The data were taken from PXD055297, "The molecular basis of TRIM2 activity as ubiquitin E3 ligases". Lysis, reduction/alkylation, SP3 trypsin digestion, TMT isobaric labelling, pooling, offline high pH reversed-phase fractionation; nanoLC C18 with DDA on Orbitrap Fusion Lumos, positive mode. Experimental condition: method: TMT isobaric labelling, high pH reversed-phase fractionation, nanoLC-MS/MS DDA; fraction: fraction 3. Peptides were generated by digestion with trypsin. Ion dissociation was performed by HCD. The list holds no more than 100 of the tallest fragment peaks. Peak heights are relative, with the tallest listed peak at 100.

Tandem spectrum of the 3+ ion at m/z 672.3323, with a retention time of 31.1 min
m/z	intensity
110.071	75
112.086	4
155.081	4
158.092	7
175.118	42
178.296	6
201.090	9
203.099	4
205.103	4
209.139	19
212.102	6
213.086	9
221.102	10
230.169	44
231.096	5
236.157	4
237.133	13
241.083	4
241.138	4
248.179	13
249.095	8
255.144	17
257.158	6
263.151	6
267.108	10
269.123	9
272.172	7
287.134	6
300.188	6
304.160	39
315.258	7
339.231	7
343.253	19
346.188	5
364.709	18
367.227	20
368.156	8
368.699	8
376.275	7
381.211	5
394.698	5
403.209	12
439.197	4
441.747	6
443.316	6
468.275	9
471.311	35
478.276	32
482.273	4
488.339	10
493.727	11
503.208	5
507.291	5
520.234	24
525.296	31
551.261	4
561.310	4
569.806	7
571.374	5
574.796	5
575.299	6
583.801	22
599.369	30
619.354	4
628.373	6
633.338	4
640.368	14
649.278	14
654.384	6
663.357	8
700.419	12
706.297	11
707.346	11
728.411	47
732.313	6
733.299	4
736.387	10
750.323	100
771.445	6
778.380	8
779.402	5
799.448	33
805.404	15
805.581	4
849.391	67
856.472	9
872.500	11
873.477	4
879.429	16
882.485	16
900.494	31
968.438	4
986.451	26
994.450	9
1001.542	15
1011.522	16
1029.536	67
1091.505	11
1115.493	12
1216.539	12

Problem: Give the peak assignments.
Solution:
110.07: imm H
112.09: imm R-NH3
158.09: y1-NH3
175.12: y1
209.14: internal HV-CO
213.09: internal TE-H2O
230.17: tag ion
231.10: internal TE
237.13: internal HV
249.10: internal EH-H2O
267.11: internal EH
287.13: y2-NH3
304.16: y2
315.26: a1
343.25: b1
368.16: internal TEH
443.32: a2
471.31: b2
493.73: y8²⁺
503.21: y4-NH3
520.23: y4
571.37: a3
574.80: b8-H2O²⁺
575.30: b8-H2O²⁺ isotope
583.80: b8²⁺
599.37: b3
633.34: b9²⁺
649.28: y5
700.42: a4
728.41: b4
732.31: y6-H2O
733.30: y6-NH3
750.32: y6
799.45: b5
849.39: y7
872.50: a6
882.49: b6-H2O
900.49: b6
968.44: y8-H2O
986.45: y8
1001.54: a7
1011.52: b7-H2O
1029.54: b7
1115.49: y9
1216.54: y10

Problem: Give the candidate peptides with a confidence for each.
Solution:
1. (+229.16)-LQQEATEHVTESEER (firm, 99%)

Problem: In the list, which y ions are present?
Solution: y1, y2, y4, y5, y6, y7, y8, y9 and y10.

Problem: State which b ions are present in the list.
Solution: b1, b2, b3, b4, b5, b6, b7, b8 and b9.